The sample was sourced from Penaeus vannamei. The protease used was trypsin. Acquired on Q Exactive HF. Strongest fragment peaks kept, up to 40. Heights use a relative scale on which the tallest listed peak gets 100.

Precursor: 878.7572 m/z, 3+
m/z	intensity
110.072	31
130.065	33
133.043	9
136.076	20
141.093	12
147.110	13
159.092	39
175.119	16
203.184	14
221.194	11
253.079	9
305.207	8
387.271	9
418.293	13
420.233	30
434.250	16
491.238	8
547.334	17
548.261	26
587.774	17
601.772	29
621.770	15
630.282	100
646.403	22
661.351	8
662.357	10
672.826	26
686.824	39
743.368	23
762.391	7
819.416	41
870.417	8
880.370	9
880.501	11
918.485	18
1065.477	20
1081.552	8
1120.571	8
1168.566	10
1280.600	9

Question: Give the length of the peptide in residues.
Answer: A total of 21 residues.

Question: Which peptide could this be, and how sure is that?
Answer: [iTRAQ8plex]-EIVTNDSGC[Carbamidomethyl]WSYVGTIGGMQR
ID confidence: 99%

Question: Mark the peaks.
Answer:
133.043 imm. C(cam)
136.076 imm. Y
159.092 imm. W
175.119 y1
434.250 b1
491.238 y4
547.334 b2
548.261 y5
646.403 b3
661.351 y6
762.391 y7
819.416 y8
918.485 y9
1081.552 y10
1120.571 b8
1168.566 y11
1280.600 b9

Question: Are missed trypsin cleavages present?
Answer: No missed sites.

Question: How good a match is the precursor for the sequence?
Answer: The calculated m/z is 878.7580, so the error is -0.9 ppm.

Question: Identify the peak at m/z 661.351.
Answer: The peak at m/z 661.351 belongs to y6, i.e. the last 6 residues (IGGMQR), charge 1+.